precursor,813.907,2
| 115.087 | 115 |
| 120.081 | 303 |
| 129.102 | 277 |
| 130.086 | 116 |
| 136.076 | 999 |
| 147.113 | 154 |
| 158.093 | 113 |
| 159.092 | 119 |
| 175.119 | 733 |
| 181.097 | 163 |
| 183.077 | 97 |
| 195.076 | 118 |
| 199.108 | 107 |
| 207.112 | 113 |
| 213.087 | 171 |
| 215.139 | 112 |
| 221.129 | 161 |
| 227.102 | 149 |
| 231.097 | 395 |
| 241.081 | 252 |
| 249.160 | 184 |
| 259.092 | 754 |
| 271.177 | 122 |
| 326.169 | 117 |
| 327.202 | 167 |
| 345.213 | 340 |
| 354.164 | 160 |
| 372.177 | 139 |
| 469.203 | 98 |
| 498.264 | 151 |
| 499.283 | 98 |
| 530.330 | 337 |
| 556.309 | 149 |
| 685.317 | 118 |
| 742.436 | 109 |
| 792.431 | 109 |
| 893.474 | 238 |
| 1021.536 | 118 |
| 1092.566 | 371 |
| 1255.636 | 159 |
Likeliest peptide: EELYAQTFDELIR
Posterior probability: 99%
Modified residues: none | Formula: C73H111N17O25 | Calculated mass: 1625.7937 Da | Cleavages seen: 8 of 12 | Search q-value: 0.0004 | Measured neutral mass: 1625.799 Da | Order not shown by the fragments: F8-D9, E10-I12
Fragment assignments:
| 115.087 | 115 | n/a
| 120.081 | 303 | F immonium
| 129.102 | 277 | n/a
| 130.086 | 116 | n/a
| 136.076 | 999 | Y immonium
| 147.113 | 154 | n/a
| 158.093 | 113 | y(1)-NH3
| 159.092 | 119 | n/a
| 175.119 | 733 | y(1)
| 181.097 | 163 | n/a
| 183.077 | 97 | n/a
| 195.076 | 118 | n/a
| 199.108 | 107 | n/a
| 207.112 | 113 | n/a
| 213.087 | 171 | n/a
| 215.139 | 112 | n/a
| 221.129 | 161 | n/a
| 227.102 | 149 | n/a
| 231.097 | 395 | a(2)
| 241.081 | 252 | b(2)-H2O
| 249.160 | 184 | n/a
| 259.092 | 754 | b(2)
| 271.177 | 122 | y(2)-NH3
| 326.169 | 117 | n/a
| 327.202 | 167 | n/a
| 345.213 | 340 | n/a
| 354.164 | 160 | b(3)-H2O
| 372.177 | 139 | b(3)
| 469.203 | 98 | n/a
| 498.264 | 151 | n/a
| 499.283 | 98 | n/a
| 530.330 | 337 | y(4)
| 556.309 | 149 | n/a
| 685.317 | 118 | n/a
| 742.436 | 109 | n/a
| 792.431 | 109 | y(6)
| 893.474 | 238 | y(7)
| 1021.536 | 118 | y(8)
| 1092.566 | 371 | y(9)
| 1255.636 | 159 | y(10)

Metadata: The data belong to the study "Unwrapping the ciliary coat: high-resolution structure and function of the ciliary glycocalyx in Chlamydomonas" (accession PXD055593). The biological material was derived from Chlamydomonas reinhardtii. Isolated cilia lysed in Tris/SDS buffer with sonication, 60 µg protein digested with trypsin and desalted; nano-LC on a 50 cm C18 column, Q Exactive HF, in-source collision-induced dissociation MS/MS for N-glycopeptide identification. Conditions of this sample: strain: M32; genotype: wild type; material: isolated cilia. The protease used was trypsin. Tandem mass spectra were obtained on Q Exactive HF by means of HCD fragmentation.